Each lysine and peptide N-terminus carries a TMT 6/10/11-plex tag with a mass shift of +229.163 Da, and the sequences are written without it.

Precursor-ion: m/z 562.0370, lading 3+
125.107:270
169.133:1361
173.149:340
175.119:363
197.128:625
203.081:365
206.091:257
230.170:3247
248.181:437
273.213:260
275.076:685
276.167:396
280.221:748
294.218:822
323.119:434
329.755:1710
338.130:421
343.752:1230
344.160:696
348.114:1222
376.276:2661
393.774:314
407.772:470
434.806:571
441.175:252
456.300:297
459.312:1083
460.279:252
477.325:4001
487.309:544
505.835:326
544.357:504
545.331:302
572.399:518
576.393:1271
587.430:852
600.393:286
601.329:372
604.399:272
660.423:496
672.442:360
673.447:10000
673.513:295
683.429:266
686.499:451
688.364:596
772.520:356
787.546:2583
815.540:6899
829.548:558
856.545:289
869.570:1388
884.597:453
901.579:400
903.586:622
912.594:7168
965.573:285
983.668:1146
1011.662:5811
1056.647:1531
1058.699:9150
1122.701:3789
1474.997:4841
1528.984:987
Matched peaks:
y1	376.276
y2	477.325
y3	576.393
y4	673.447
y5	772.520
y6	869.570
b1	587.430
b1^2	294.218
b2	686.499
b2^2	343.752
b3	815.540
b4	912.594
b5	1011.662
b7^2	604.399
y2-H2O	459.312
a3	787.546
a4	884.597
a5	983.668
int(PV-CO)	169.133
int(PV)	197.128
tag ion	230.170
Candidates:
1. KVEPVPVTK: 99%
Modified residues: only the fixed ones | Calculated monoisotopic mass: 1683.0903 Da | Mass error: -0.7 ppm | Share of listed intensity explained: 59% | Neutral mass: 1683.089 Da | Order not fixed by the main ion series: none

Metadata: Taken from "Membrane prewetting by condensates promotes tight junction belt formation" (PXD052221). The sample is from Canis lupus familiaris. The sample: strain: MDCK-II. The proteins underwent trypsin digestion. Instrument used: Orbitrap Fusion Lumos.